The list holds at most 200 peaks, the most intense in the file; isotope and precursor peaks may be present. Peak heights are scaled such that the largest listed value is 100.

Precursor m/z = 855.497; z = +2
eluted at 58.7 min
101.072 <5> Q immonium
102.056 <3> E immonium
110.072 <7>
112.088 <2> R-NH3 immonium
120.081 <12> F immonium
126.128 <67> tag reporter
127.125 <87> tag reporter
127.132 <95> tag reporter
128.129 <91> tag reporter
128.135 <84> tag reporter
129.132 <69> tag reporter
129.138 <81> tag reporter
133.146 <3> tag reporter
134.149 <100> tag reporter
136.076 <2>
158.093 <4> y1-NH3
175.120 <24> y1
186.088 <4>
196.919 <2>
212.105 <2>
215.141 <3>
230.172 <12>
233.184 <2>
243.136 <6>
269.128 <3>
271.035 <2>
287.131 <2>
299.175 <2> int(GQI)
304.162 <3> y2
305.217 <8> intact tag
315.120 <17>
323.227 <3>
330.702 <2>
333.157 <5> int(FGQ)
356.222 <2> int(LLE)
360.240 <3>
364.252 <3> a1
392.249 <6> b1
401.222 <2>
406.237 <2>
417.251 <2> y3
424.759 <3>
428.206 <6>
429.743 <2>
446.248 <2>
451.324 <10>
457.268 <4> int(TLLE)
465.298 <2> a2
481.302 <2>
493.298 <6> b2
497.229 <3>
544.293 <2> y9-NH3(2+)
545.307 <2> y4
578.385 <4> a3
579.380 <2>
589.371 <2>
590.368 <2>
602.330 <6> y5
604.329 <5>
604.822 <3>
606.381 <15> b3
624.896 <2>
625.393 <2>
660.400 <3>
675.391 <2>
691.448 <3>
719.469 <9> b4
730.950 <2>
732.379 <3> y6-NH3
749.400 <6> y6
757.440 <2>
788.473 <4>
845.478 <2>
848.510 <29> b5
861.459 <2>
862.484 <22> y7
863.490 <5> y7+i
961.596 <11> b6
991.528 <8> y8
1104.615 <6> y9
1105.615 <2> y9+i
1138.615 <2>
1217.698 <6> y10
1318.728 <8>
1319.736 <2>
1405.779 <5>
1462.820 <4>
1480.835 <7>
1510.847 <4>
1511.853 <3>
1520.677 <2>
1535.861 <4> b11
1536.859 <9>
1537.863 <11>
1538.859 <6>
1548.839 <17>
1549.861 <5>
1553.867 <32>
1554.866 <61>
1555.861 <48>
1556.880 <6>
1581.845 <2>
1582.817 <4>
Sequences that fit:
1. [TMTpro]-STLLELFGQIER (99%)
Theoretical neutral mass: 1708.9684 Da
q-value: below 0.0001
Organism: Mus musculus
Precursor neutral mass: 1708.979 Da
Residues the ladder does not order: none

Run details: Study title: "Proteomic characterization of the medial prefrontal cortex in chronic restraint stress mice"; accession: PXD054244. The sample material stems from Mus musculus. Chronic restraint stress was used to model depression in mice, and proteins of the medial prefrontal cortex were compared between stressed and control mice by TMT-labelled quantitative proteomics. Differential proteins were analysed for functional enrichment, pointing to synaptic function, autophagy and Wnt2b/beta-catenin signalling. Experimental condition: material: medial prefrontal cortex. Protease: trypsin. The spectra were recorded on Orbitrap Fusion Lumos.